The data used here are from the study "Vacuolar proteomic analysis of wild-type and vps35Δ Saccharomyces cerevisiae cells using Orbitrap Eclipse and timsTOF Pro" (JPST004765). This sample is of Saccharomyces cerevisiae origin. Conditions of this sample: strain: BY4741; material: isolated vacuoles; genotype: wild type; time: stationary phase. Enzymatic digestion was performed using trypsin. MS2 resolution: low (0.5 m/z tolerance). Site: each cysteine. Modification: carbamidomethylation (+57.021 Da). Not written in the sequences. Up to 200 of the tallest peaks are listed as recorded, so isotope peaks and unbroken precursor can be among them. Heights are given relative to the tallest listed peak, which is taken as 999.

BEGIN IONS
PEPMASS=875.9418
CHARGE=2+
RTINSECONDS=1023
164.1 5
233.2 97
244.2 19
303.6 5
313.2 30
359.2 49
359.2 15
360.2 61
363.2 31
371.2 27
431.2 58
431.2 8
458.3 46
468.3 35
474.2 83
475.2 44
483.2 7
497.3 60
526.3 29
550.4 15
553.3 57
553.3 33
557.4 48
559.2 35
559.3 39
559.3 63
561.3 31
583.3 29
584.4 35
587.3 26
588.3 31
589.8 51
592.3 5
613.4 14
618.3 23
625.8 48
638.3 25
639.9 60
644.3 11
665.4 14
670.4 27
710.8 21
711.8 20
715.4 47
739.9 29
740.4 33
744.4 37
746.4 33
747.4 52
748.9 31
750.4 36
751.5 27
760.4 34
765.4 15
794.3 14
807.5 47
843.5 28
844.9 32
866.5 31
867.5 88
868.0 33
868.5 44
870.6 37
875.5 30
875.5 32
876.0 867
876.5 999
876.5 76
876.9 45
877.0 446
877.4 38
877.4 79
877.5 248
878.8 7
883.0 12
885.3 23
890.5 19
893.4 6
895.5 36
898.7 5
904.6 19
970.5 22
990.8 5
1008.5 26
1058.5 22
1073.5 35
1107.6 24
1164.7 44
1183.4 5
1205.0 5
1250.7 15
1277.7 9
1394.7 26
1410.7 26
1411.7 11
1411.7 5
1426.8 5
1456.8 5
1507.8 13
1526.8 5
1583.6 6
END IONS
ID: WATDIGNHLGEVVDPK, confident
PTMs: none
Chemical formula: C78H119N21O25
Calculated monoisotopic mass: 1749.8686 Da
Share of listed intensity explained: 11%
Bond coverage: 10 of 15
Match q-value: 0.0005
Protein: Periplasmic acid trehalase ATH1 (ATH1, P48016)
Location: 665-680
Protein's organism: Saccharomyces cerevisiae
Stretches of unproven order: W1-A2, T3-D4, G10-E11, V13-D14, P15-K16
Fragment ions: 244.2 (y2), 458.3 (y4), 474.2 (b4), 497.3 (y9^2+), 557.4 (y5), 559.3 (a5), 587.3 (b5), 644.3 (b6), 740.4 (b7-H2O), 747.4 (y14^2+), 895.5 (b8), 1008.5 (b9), 1107.6 (y10), 1164.7 (y11), 1277.7 (y12), 1507.8 (b14)